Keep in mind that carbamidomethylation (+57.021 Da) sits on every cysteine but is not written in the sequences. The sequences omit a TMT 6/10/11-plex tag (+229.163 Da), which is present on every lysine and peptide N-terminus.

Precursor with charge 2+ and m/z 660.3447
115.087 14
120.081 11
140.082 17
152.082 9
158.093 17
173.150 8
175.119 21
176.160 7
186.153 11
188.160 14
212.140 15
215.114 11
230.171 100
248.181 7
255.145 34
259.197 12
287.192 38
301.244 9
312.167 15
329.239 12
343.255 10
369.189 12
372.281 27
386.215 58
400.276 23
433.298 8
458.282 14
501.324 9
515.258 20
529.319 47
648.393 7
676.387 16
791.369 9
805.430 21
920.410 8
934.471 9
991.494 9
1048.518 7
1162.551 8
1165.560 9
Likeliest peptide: GIEFEEGGPR, firm
Modified residues: only the fixed ones
Elemental formula: C55[13C]4H91N14[15N]O19
Theoretical neutral mass: 1318.6720 Da
Precursor error: +2.1 ppm
Share of listed intensity explained: 74%
Cleavages seen: 9 of 9
Observed mass: 1318.675 Da
Order taken from the database: none
Marked peaks: 230.17 intact tag; 386.22 y4; 529.32 b3; 287.19 b1; 255.15 y2-17; 372.28 a2; 400.28 b2; 175.12 y1; 805.43 b5; 515.26 y5; 158.09 y1-17; 676.39 b4; 312.17 y3-17; 369.19 y4-17; 259.20 a1; 120.08 imm. F; 934.47 b6; 991.49 b7; 501.32 a3; 791.37 y7; 920.41 y8; 1048.52 b8; 648.39 a4

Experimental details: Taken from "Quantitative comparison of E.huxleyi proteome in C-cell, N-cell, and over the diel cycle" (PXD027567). Source species: Emiliania huxleyi. Enzyme used for proteolysis: trypsin. Acquisition details: instrument Q Exactive HF, fragmentation HCD.